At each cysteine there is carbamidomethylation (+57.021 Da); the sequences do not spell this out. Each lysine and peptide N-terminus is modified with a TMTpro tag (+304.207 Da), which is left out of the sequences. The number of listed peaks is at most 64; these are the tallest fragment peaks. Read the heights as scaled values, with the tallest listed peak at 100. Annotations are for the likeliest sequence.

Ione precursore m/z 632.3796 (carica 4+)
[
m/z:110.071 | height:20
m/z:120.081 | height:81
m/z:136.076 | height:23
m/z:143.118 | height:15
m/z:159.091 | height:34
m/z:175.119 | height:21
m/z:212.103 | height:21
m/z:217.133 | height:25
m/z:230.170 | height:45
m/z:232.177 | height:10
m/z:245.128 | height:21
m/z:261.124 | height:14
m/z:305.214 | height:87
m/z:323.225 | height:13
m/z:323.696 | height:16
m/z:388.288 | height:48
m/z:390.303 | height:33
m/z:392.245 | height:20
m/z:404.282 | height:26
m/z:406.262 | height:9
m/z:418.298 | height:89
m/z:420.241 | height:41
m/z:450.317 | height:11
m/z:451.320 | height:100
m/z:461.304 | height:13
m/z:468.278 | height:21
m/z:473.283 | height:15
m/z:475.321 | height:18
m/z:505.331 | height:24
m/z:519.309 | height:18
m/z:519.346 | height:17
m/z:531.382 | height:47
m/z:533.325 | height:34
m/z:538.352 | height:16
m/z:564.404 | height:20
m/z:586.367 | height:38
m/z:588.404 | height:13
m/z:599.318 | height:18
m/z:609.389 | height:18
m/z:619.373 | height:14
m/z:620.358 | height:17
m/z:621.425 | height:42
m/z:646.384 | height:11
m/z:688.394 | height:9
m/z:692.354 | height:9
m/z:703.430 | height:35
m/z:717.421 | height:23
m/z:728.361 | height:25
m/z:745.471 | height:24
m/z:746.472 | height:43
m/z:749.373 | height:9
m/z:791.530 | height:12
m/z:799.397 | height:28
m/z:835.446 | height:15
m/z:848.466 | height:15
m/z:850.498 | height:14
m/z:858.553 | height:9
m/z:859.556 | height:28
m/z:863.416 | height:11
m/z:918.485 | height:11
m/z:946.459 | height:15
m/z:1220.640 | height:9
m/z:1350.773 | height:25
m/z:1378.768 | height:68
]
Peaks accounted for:
- 451.320: y1 +K
- 564.404: y2 +L
- 621.425: y3 +G
- 791.530: y5 +GI
- 468.278: b1 +Y
- 599.318: b2 +M
- 728.361: b3 +E
- 799.397: b4 +A
- 946.459: b5 +F
- 1378.768: b6 +K
- 1350.773: a6
- 120.081: immonium F
- 136.076: immonium Y
- 305.214: tag ion
Match: YMEAFKPFLGIGLK
Certainty: 99%
Formula: C103[13C]21H195N19[15N]6O27S
Calculated mass: 2525.4902 Da
Error: -0.3 ppm
Backbone bonds with an ion: 10 of 13
Neutral mass: 2525.489 Da
Order not fixed by the main ion series: P7-L9, G10-I11

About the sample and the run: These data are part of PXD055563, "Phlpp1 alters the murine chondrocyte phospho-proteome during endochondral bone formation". Sample organism: Mus musculus. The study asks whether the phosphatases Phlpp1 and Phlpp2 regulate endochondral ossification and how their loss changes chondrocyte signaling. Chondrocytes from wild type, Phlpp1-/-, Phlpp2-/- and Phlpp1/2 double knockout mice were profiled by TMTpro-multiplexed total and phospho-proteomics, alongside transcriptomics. The sample: material: chondrocytes; extract: total protein (unenriched); fraction: 06. Protein cleavage by trypsin. Spectrometer: Orbitrap Fusion Lumos.